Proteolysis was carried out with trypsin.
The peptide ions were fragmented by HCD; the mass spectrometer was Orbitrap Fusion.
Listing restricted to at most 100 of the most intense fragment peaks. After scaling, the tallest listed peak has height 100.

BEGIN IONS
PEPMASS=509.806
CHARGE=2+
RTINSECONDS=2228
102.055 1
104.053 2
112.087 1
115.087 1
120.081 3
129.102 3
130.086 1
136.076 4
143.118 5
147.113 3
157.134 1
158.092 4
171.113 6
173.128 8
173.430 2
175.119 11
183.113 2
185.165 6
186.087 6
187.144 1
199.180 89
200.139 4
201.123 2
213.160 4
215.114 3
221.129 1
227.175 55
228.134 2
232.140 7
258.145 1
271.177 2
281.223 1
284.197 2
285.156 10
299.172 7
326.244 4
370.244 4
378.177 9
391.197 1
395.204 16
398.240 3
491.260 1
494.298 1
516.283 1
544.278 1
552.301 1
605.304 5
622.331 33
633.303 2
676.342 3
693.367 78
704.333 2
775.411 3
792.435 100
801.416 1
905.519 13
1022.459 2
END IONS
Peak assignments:
* 112.087 = immonium R-NH3
* 136.076 = immonium Y
* 143.118 = internal-VA-CO
* 158.092 = y1-NH3
* 171.113 = internal-VA
* 175.119 = y1
* 185.165 = internal-LV-CO
* 186.087 = internal-AN
* 199.180 = a2
* 200.139 = internal-NI-CO
* 213.160 = internal-LV
* 215.114 = y2-NH3
* 227.175 = b2
* 228.134 = internal-NI
* 232.140 = y2
* 284.197 = internal-LVA
* 285.156 = internal-VAN
* 299.172 = internal-ANI
* 326.244 = b3
* 378.177 = y3-NH3
* 391.197 = internal-NIY
* 395.204 = y3
* 398.240 = internal-LVAN
* 491.260 = y4-NH3
* 494.298 = b5-NH3
* 605.304 = y5-NH3
* 622.331 = y5
* 676.342 = y6-NH3
* 693.367 = y6
* 775.411 = y7-NH3
* 792.435 = y7
* 905.519 = y8
Sequences that fit:
1. LLVANIYGR (confidence 0.50)
2. LIVANIYGR (confidence 0.50)
Mass alone cannot separate the I and L versions.